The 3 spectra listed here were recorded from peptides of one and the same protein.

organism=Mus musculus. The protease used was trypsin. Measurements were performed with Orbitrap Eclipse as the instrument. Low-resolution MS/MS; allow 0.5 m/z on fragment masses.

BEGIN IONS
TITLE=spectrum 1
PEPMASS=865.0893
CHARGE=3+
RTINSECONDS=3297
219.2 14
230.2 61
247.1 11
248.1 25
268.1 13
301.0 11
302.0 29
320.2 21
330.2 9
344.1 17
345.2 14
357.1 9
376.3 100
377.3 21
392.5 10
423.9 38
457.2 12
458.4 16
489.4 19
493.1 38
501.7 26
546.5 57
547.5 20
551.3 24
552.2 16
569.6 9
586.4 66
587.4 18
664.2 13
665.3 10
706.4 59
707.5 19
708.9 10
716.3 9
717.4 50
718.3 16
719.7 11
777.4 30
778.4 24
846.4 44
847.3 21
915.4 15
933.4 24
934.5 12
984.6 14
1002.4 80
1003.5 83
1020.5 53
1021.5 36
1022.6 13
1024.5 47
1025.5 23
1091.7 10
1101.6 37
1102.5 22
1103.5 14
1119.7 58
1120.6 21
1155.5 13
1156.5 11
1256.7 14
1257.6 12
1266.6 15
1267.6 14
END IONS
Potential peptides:
* [TMT6plex]-NIEMESSVFATMC[Carbamidomethyl]SAC[Carbamidomethyl]GLK[TMT6plex], 99%
Peak labels: 376.3: y1 | 489.4: y2 | 546.5: y3 | 706.4: y4 | 777.4: y5 | 1024.5: y7 | 1155.5: y8 | 1256.7: y9 | 664.2: y10^2+ | 344.1: b1 | 457.2: b2 | 586.4: b3 | 717.4: b4 | 846.4: b5 | 423.9: b5^2+ | 933.4: b6 | 1020.5: b7 | 1119.7: b8 | 1266.6: b9 | 915.4: b6-H2O | 1002.4: b7-H2O | 1101.6: b8-H2O | 377.3: y1 isotope | 547.5: y3 isotope | 587.4: b3 isotope | 707.5: y4 isotope | 718.3: b4 isotope | 847.3: b5 isotope | 934.5: b6 isotope | 1021.5: b7 isotope | 1025.5: y7 isotope | 1120.6: b8 isotope | 1156.5: y8 isotope | 1257.6: y9 isotope | 1267.6: b9 isotope

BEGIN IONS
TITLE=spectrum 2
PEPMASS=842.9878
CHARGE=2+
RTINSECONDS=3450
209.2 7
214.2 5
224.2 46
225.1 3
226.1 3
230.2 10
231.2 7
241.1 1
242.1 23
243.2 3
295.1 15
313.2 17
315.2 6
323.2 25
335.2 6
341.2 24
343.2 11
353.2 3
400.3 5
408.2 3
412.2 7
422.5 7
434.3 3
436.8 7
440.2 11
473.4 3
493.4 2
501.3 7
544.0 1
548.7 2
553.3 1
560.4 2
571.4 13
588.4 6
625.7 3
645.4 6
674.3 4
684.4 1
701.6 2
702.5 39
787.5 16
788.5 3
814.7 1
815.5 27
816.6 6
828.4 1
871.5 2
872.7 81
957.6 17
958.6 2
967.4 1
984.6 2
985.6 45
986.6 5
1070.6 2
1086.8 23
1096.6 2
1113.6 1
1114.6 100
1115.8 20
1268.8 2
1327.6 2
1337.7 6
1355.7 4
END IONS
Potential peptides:
* [TMT6plex]-IGTSGGIGLEPGSVVI, 99%
Peak labels: 231.2: y2 | 571.4: y6 | 343.2: b1 | 400.3: b2 | 501.3: b3 | 588.4: b4 | 645.4: b5 | 702.5: b6 | 815.5: b7 | 872.7: b8 | 985.6: b9 | 1114.6: b10 | 1268.8: b12 | 1355.7: b13 | 214.2: y2-NH3 | 313.2: y3-NH3 | 684.4: b6-H2O | 1096.6: b10-H2O | 1337.7: b13-H2O | 315.2: a1 | 473.4: a3 | 674.3: a6 | 787.5: a7 | 957.6: a9 | 816.6: b7 isotope | 986.6: b9 isotope | 1115.8: b10 isotope

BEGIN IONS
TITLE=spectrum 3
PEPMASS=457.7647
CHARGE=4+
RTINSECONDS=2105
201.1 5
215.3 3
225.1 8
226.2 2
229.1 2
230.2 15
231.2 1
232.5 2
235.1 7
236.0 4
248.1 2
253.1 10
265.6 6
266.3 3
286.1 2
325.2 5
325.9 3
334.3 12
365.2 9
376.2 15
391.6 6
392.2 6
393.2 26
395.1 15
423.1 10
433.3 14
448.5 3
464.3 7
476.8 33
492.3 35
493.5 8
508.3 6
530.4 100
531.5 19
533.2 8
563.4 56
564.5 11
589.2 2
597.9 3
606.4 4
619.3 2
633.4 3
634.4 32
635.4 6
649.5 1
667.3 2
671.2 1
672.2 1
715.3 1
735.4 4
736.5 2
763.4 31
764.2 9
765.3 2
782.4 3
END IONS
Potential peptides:
* [TMT6plex]-YVAAELGLDHPGK[TMT6plex], 99%
Peak labels: 376.2: y1 | 433.3: y2 | 530.4: y3 | 667.3: y4 | 334.3: y4^2+ | 782.4: y5 | 476.8: y7^2+ | 533.2: y8^2+ | 597.9: y9^2+ | 633.4: y10^2+ | 393.2: b1 | 492.3: b2 | 563.4: b3 | 634.4: b4 | 763.4: b5 | 365.2: a1 | 464.3: a2 | 606.4: a4 | 735.4: a5 | 493.5: b2 isotope | 531.5: y3 isotope | 564.5: b3 isotope | 635.4: b4 isotope | 764.2: b5 isotope

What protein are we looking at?
Uridine phosphorylase 1 (Upp1, P52624).

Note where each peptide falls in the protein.
YVAAELGLDHPGK (72-84), IGTSGGIGLEPGSVVI (140-155), NIEMESSVFATMCSACGLK (247-265).

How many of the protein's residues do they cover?
15% of the sequence (48 out of 311 residues).